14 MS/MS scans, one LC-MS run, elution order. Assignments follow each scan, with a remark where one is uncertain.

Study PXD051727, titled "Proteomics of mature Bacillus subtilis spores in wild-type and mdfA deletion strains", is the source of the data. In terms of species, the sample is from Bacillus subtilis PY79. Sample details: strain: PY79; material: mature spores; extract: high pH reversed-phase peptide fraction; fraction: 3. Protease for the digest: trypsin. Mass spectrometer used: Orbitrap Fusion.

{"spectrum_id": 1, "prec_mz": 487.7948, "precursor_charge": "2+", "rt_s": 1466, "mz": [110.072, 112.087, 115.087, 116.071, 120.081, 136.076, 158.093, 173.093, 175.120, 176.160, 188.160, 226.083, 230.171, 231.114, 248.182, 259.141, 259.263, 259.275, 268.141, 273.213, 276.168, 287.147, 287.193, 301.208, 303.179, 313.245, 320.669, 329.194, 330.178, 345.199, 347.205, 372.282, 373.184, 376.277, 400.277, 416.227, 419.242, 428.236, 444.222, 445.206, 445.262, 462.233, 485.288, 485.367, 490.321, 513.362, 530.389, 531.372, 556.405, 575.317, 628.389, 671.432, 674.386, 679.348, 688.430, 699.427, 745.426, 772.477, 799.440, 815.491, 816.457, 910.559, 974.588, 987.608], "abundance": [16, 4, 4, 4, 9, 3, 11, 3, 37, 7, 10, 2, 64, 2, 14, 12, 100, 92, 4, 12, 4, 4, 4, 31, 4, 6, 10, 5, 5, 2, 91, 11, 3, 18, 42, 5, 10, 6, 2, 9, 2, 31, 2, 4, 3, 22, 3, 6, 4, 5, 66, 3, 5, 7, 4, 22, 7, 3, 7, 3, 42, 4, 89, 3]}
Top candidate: (tmt)-AVIDATR
P(correct): 0.99
Next best: none
Fragment matches: {"R-NH3 immonium": 112.087, "y1-NH3": 158.093, "int AT": 173.093, "y1": 175.120, "intact tag": 230.171, "y2-NH3": 259.141, "a1": 273.213, "y2": 276.168, "b1": 301.208, "y3-H2O": 329.194, "y3-NH3": 330.178, "y3": 347.205, "a2": 372.282, "b2": 400.277, "y4-H2O": 444.222, "y4-NH3": 445.206, "y4": 462.233, "a3": 485.367, "b3": 513.362, "y5": 575.317, "b4": 628.389, "a5": 671.432, "y6": 674.386, "b5": 699.427, "parent": 974.588}

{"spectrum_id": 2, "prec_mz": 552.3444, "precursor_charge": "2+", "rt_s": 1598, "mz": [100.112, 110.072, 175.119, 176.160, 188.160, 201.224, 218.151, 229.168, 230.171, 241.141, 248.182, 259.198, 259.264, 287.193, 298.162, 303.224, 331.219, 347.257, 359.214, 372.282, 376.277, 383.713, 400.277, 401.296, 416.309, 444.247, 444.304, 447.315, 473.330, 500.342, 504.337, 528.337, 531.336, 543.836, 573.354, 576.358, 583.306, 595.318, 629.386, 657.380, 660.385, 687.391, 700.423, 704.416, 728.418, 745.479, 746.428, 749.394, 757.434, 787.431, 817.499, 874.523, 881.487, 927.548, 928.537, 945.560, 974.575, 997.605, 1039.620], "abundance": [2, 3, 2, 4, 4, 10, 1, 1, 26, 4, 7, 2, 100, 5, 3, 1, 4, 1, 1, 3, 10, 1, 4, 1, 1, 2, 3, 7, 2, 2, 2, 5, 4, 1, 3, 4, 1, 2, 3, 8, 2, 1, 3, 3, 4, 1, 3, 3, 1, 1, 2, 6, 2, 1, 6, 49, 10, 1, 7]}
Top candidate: (tmt)-GVDVGAK(tmt)
P(correct): 0.90
Next best: none
Fragment matches: {"intact tag": 230.171, "a1": 259.198, "b1": 287.193, "y1": 376.277, "y2": 447.315, "y3": 504.337, "parent-NH3++": 543.836, "a5": 629.386, "b5": 657.380, "y5-H2O": 700.423, "b6": 728.418, "y6": 817.499}

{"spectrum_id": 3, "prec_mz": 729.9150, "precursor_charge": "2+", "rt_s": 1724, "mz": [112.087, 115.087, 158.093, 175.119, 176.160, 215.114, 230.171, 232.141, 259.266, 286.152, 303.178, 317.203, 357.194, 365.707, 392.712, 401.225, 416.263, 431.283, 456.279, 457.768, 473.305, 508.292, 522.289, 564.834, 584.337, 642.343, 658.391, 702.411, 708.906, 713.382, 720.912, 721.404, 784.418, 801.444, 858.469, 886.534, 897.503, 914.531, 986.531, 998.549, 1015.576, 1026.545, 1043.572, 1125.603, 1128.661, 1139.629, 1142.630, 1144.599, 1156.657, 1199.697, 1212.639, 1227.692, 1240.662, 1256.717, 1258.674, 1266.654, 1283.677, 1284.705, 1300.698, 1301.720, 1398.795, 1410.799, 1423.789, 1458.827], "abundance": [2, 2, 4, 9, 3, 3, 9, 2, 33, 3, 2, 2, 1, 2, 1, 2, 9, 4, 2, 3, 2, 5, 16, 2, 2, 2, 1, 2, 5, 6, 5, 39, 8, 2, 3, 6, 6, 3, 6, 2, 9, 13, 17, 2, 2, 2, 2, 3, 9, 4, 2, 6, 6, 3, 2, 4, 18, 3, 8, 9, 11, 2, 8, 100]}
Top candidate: (tmt)-SRQEALEIAGR
P(correct): 0.99
Next best: none
Fragment matches: {"R-NH3 immonium": 112.087, "y1-NH3": 158.093, "y1": 175.119, "y2-NH3": 215.114, "intact tag": 230.171, "y2": 232.141, "y3-NH3": 286.152, "y3": 303.178, "b1": 317.203, "b5-NH3++": 392.712, "b5++": 401.225, "y4": 416.263, "b2-NH3": 456.279, "b6++": 457.768, "b2": 473.305, "b7++": 522.289, "b3-NH3": 584.337, "y6": 658.391, "b4-NH3": 713.382, "parent-H2O++": 720.912, "parent-NH3++": 721.404, "b5-NH3": 784.418, "b5": 801.444, "y8": 858.469, "a6": 886.534, "b6-NH3": 897.503, "b6": 914.531, "y9": 986.531, "a7": 1015.576, "b7-NH3": 1026.545, "b7": 1043.572, "y10-NH3": 1125.603, "a8": 1128.661, "b8-NH3": 1139.629, "y10": 1142.630, "b8": 1156.657, "a9": 1199.697, "b9": 1227.692, "a10": 1256.717, "b10": 1284.705, "parent": 1458.827}

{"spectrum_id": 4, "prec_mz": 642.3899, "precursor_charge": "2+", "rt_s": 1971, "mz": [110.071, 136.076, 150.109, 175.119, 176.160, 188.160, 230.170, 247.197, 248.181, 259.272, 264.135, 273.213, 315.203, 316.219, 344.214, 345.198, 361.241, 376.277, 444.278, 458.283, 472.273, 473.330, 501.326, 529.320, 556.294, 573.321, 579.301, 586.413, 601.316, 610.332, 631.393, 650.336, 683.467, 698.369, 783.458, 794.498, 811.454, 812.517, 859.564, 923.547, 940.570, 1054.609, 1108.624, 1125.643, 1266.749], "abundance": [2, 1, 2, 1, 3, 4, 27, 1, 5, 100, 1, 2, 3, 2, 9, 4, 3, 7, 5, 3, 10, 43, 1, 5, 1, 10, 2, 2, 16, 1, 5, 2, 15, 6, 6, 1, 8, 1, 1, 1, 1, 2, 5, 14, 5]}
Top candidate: (tmt)-NQEPLPK(tmt)
P(correct): 0.99
Next best: none
Fragment matches: {"intact tag": 230.170, "a1": 316.219, "b1": 344.214, "y1": 376.277, "a2": 444.278, "b2": 472.273, "y2": 473.330, "a3": 573.321, "y3": 586.413, "b3": 601.316, "y4": 683.467, "b4": 698.369, "a5": 783.458, "y5-H2O": 794.498, "b5": 811.454, "y5": 812.517, "y6-NH3": 923.547, "y6": 940.570}

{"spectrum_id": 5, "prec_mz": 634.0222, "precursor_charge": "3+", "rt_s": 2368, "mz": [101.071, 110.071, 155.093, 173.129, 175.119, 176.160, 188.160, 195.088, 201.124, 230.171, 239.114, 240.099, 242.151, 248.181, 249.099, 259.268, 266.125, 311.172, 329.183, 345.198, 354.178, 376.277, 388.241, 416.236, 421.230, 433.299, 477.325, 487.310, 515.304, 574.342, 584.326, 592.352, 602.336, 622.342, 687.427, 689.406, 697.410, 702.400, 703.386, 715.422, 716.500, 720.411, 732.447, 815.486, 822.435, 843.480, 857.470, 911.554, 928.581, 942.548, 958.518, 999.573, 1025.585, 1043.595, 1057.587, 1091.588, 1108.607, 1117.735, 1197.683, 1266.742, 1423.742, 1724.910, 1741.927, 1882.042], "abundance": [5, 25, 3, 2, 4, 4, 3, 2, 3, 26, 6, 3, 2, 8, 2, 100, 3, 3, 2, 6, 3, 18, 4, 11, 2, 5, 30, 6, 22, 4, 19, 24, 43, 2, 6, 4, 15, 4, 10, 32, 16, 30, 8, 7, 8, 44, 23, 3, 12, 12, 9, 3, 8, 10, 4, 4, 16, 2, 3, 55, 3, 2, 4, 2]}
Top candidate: (tmt)-DAVSLQVTHQDTK(tmt)
P(correct): 0.99
Next best: none
Fragment matches: {"Q immonium": 101.071, "H immonium": 110.071, "int SL-CO": 173.129, "int SL": 201.124, "intact tag": 230.171, "int TH": 239.114, "int LQ": 242.151, "int HQ": 266.125, "int SLQ-H2O": 311.172, "int SLQ": 329.183, "b1": 345.198, "y1": 376.277, "a2": 388.241, "b2": 416.236, "y2": 477.325, "a3": 487.310, "b3": 515.304, "y3-H2O": 574.342, "b4-H2O": 584.326, "y3": 592.352, "b4": 602.336, "a5": 687.427, "b5-H2O": 697.410, "y4-H2O": 702.400, "y4-NH3": 703.386, "b5": 715.422, "y4": 720.411, "a6": 815.486, "b6": 843.480, "y5": 857.470, "b7": 942.548, "y6": 958.518, "b8-H2O": 1025.585, "b8": 1043.595, "y7": 1057.587, "b11": 1423.742}

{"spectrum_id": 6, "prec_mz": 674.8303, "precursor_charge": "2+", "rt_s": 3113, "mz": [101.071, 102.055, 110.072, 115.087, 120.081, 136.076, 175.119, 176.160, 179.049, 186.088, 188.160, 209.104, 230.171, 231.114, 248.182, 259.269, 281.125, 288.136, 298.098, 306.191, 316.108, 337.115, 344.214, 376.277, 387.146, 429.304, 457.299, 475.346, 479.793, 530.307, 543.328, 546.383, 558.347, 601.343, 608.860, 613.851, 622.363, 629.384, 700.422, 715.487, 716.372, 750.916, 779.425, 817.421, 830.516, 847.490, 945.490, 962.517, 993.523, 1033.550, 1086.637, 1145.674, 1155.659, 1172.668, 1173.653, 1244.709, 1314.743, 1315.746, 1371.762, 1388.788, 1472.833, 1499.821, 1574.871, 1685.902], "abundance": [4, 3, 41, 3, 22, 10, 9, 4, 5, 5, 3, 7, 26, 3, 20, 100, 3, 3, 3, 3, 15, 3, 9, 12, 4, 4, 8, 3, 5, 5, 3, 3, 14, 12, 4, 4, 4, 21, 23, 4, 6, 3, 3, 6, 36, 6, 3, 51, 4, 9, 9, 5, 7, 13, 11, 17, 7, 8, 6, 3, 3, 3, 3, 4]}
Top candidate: (tmt)-NLTAAFDAHC(cam)
P(correct): 0.99
Next best: none
Fragment matches: {"H immonium": 110.072, "F immonium": 120.081, "y1": 179.049, "intact tag": 230.171, "y2-H2O": 298.098, "y2": 316.108, "b1": 344.214, "y3": 387.146, "a2": 429.304, "b2": 457.299, "b3": 558.347, "b4": 629.384, "b5": 700.422, "b6": 847.490, "b7-NH3": 945.490, "b7": 962.517, "b8": 1033.550}

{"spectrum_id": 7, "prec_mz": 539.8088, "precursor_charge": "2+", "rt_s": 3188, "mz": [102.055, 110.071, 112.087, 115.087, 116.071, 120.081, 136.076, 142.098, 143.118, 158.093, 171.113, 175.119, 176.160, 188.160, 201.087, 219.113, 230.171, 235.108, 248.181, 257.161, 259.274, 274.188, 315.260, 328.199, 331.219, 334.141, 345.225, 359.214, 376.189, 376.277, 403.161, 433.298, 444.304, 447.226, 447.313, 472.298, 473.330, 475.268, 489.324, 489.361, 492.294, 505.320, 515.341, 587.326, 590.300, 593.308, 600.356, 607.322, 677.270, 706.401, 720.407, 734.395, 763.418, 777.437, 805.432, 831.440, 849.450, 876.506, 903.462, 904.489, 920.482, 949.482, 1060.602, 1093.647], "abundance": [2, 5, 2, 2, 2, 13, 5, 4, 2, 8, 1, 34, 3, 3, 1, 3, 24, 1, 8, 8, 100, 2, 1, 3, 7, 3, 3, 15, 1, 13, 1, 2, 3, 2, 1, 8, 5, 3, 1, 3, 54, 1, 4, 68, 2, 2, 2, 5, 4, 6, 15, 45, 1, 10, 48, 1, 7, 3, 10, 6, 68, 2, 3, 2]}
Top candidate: (tmt)-EIDFAVR
P(correct): 0.99
Next best: none
Fragment matches: {"E immonium": 102.055, "R-NH3 immonium": 112.087, "F immonium": 120.081, "int AV-CO": 143.118, "y1-NH3": 158.093, "int AV": 171.113, "y1": 175.119, "int FA": 219.113, "intact tag": 230.171, "y2-NH3": 257.161, "y2": 274.188, "y3-NH3": 328.199, "a1": 331.219, "int DFA": 334.141, "y3": 345.225, "b1": 359.214, "int IDF": 376.189, "a2": 444.304, "int IDFA": 447.226, "b2": 472.298, "y4-NH3": 475.268, "y4": 492.294, "b3": 587.326, "y5-NH3": 590.300, "y5": 607.322, "a4": 706.401, "y6": 720.407, "b4": 734.395, "a5": 777.437, "b5": 805.432}

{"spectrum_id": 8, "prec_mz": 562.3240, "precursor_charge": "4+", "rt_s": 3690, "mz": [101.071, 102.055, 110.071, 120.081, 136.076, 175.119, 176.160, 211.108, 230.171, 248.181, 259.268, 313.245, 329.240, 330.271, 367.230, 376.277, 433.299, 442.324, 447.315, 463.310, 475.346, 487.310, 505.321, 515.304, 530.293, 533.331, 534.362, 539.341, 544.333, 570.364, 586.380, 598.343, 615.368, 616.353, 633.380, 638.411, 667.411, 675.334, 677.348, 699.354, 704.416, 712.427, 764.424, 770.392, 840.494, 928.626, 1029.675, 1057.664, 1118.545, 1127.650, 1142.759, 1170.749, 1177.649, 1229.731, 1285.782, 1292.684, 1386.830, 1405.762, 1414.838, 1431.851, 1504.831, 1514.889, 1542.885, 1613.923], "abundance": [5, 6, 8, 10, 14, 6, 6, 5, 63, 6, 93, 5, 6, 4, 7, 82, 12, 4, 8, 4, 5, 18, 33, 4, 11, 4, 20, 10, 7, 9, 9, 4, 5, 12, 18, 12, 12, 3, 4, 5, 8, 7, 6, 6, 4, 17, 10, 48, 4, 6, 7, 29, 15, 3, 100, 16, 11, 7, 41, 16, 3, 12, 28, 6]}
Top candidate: (tmt)-VIEK(tmt)ELDEQAQEK(tmt)
P(correct): 0.99
Next best: none
Fragment matches: {"Q immonium": 101.071, "E immonium": 102.055, "intact tag": 230.171, "b1": 329.240, "y1": 376.277, "b2": 442.324, "y2-H2O": 487.310, "y2": 505.321, "y3-H2O": 615.368, "y3-NH3": 616.353, "y3": 633.380, "y4": 704.416, "b4": 928.626, "a5": 1029.675, "b5": 1057.664, "a6": 1142.759, "b6": 1170.749, "b7": 1285.782, "a9": 1514.889, "b9": 1542.885, "b10": 1613.923}

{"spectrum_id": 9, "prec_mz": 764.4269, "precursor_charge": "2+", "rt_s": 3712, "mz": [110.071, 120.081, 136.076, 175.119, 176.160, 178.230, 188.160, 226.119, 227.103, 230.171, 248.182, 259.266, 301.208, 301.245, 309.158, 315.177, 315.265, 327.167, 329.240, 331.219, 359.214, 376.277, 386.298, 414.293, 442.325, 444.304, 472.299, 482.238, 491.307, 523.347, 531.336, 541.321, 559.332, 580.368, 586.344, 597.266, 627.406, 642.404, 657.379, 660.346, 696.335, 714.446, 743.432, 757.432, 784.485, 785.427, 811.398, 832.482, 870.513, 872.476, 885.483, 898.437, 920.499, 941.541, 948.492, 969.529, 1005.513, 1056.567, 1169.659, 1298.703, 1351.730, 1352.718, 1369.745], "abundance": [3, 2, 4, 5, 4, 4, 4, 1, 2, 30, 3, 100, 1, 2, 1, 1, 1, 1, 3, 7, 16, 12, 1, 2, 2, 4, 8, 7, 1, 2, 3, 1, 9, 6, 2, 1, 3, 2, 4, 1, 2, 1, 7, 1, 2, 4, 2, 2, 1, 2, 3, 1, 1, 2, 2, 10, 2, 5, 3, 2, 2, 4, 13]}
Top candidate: (tmt)-ELSPEYGFK(tmt)
P(correct): 0.99
Next best: none
Fragment matches: {"F immonium": 120.081, "Y immonium": 136.076, "intact tag": 230.171, "a1": 331.219, "b1": 359.214, "y1": 376.277, "a2": 444.304, "b2": 472.299, "y2": 523.347, "a3": 531.336, "b3-H2O": 541.321, "b3": 559.332, "y3": 580.368, "y4": 743.432, "a5": 757.432, "b5": 785.427, "y5": 872.476, "a6": 920.499, "b6": 948.492, "y6": 969.529, "b7": 1005.513, "y7": 1056.567}
Probable co-eluting peptide: (tmt)-ELNAPVSIEAVR, 2+, precursor 763.94. Ions: y1 175.119, b3 586.344, b4 657.379, y8 870.513, y9 941.541

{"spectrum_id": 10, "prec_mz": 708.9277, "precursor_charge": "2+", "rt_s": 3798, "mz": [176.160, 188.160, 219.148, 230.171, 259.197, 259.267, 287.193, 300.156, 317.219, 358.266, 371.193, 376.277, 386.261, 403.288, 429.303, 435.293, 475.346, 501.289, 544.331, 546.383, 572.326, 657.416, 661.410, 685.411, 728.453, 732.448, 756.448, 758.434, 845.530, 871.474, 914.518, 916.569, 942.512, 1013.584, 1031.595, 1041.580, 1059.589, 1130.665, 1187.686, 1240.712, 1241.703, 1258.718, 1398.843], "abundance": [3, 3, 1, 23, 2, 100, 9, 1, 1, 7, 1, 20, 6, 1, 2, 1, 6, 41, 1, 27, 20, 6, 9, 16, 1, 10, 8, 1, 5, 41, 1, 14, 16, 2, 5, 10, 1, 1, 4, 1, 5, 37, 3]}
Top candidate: (tmt)-GVDALADAVK(tmt)
P(correct): 0.99
Next best: none
Fragment matches: {"intact tag": 230.171, "a1": 259.197, "b1": 287.193, "int DAL": 300.156, "a2": 358.266, "int DALA": 371.193, "y1": 376.277, "b2": 386.261, "y2": 475.346, "b3": 501.289, "a4": 544.331, "y3": 546.383, "b4": 572.326, "a5": 657.416, "y4": 661.410, "b5": 685.411, "a6": 728.453, "y5": 732.448, "b6": 756.448, "y6": 845.530, "b7": 871.474, "a8": 914.518, "y7": 916.569, "b8": 942.512, "y8-H2O": 1013.584, "y8": 1031.595, "b9": 1041.580, "y9": 1130.665}

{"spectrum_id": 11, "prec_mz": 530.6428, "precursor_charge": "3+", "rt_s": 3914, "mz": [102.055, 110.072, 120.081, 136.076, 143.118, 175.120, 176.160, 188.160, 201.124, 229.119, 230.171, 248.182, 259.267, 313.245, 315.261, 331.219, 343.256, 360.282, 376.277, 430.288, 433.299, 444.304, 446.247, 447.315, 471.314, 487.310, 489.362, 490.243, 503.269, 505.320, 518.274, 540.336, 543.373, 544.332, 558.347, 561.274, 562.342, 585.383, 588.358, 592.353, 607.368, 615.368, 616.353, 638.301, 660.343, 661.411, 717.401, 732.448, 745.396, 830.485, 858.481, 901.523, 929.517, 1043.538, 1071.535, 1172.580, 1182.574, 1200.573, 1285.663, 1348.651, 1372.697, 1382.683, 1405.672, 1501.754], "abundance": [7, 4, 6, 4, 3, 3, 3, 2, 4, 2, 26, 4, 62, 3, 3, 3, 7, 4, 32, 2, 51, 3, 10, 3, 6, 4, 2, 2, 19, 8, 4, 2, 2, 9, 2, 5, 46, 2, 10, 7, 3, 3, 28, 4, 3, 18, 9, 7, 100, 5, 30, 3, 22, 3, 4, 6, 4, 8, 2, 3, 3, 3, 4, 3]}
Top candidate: (tmt)-TDGIELAVEGK(tmt)
P(correct): 0.99
Next best: none
Fragment matches: {"E immonium": 102.055, "int VE-CO": 201.124, "int VE": 229.119, "intact tag": 230.171, "b1": 331.219, "y1": 376.277, "y2": 433.299, "b2": 446.247, "b3": 503.269, "y8++": 544.332, "y3": 562.342, "a4": 588.358, "b4": 616.353, "y4": 661.411, "a5": 717.401, "y5": 732.448, "b5": 745.396, "a6": 830.485, "b6": 858.481, "a7": 901.523, "b7": 929.517}

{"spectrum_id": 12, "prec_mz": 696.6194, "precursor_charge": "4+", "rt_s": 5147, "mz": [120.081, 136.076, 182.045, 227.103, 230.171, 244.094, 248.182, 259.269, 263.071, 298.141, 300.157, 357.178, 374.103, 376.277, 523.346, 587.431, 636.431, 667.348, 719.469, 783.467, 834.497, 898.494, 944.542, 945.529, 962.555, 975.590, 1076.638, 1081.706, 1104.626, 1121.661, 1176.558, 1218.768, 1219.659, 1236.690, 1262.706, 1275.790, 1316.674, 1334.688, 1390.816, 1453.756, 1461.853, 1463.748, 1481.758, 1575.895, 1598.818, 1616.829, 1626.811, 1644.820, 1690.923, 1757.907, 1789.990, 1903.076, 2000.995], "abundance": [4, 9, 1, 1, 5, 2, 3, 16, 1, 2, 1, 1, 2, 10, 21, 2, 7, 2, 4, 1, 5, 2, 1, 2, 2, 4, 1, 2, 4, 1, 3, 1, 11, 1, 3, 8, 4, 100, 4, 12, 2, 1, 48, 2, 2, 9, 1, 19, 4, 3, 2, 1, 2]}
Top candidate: (tmt)-K(tmt)TGTEEDDFYLQDM(ox)IFK(tmt)
P(correct): 0.99
Next best: none
Fragment matches: {"F immonium": 120.081, "Y immonium": 136.076, "intact tag": 230.171, "int QD": 244.094, "int DM(ox)": 263.071, "int LQD": 357.178, "y1": 376.277, "y2": 523.346, "b1": 587.431, "y3": 636.431, "y4-CH4SO": 719.469, "y4": 783.467, "y5-CH4SO": 834.497, "y5": 898.494, "y6-CH4SO": 962.555, "b5": 975.590, "a6": 1076.638, "b6": 1104.626, "b7": 1219.659, "b8-H2O": 1316.674, "b8": 1334.688, "a9": 1453.756, "b9-H2O": 1463.748, "b9": 1481.758, "a10": 1616.829, "b10-H2O": 1626.811, "b10": 1644.820, "b11": 1757.907, "b13": 2000.995}

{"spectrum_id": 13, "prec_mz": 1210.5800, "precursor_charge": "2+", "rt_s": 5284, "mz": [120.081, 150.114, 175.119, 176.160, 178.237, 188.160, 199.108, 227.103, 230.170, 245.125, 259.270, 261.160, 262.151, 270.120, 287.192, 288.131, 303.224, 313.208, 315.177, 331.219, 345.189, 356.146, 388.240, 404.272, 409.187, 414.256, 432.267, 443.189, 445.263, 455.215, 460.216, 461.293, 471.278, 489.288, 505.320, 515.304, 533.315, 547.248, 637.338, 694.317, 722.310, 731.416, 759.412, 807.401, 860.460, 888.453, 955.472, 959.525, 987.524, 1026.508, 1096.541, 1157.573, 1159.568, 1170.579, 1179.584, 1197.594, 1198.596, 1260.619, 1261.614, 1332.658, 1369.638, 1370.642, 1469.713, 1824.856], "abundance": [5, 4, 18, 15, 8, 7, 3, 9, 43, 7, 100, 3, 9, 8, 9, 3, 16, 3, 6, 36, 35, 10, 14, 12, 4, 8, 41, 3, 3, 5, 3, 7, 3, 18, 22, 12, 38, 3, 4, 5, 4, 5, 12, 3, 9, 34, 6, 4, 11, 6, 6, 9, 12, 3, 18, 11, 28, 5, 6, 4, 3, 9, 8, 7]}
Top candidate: (tmt)-TTTPEEVGDTAAFLFSDM(ox)SR
P(correct): 0.99
Next best: none
Fragment matches: {"F immonium": 120.081, "y1": 175.119, "intact tag": 230.170, "y2-NH3": 245.125, "y2": 262.151, "a1": 303.224, "b1": 331.219, "y3-CH4SO": 345.189, "int PEE": 356.146, "a2": 404.272, "y3": 409.187, "b2-H2O": 414.256, "b2": 432.267, "int PEEV": 455.215, "y4-CH4SO": 460.216, "a3": 505.320, "b3-H2O": 515.304, "b3": 533.315, "y5-CH4SO": 547.248, "y6-CH4SO": 694.317, "a5": 731.416, "b5": 759.412, "y7-CH4SO": 807.401, "a6": 860.460, "b6": 888.453, "a7": 959.525, "b7": 987.524, "y10-CH4SO": 1096.541, "b9": 1159.568, "y11-CH4SO": 1197.594, "b10": 1260.619, "b10 iso1": 1261.614, "y13-CH4SO": 1369.638}

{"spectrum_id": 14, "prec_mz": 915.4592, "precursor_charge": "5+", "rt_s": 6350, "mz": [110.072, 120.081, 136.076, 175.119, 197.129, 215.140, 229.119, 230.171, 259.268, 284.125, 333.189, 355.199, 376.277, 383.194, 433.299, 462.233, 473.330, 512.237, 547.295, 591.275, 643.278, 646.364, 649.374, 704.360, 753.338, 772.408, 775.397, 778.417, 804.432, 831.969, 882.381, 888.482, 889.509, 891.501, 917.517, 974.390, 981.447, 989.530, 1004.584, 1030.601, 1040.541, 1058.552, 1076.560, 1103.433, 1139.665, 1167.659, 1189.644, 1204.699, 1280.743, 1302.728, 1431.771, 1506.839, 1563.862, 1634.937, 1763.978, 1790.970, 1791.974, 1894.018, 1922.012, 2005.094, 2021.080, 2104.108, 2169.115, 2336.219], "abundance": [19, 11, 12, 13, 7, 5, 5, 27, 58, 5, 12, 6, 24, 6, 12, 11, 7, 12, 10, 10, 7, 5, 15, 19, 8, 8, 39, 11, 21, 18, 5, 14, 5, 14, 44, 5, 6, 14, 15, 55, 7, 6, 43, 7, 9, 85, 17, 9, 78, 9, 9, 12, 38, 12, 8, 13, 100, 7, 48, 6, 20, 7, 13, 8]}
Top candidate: (tmt)-TTDVTGIIHLPEGVEM(ox)VMPGDNTEM(ox)NVELISTIAIEEGTR
P(correct): 0.50
Next best: (tmt)-TTDVTGIIHLPEGVEMVM(ox)PGDNTEM(ox)NVELISTIAIEEGTR 0.45; (tmt)-TTDVTGIIHLPEGVEM(ox)VM(ox)PGDNTEMNVELISTIAIEEGTR 0.05
Fragment matches (best match): {"H immonium": 110.072, "y1": 175.119, "int TI-H2O": 197.129, "int TI": 215.140, "int VE": 229.119, "intact tag": 230.171, "int PEG": 284.125, "y3": 333.189, "int PEGV": 383.194, "y4": 462.233, "int PEGVE": 512.237, "b3": 547.295, "y5": 591.275, "b4": 646.364, "y6": 704.360, "y7": 775.397, "b6": 804.432, "b14++": 831.969, "y8": 888.482, "b7": 917.517, "y9": 989.530, "b8": 1030.601, "y10-H2O": 1058.552, "y10": 1076.560, "a9": 1139.665, "b9": 1167.659, "y11": 1189.644, "b10": 1280.743, "y12": 1302.728, "y13": 1431.771, "b12": 1506.839, "b13": 1563.862, "a15": 1763.978, "b15": 1791.974, "b18": 2169.115}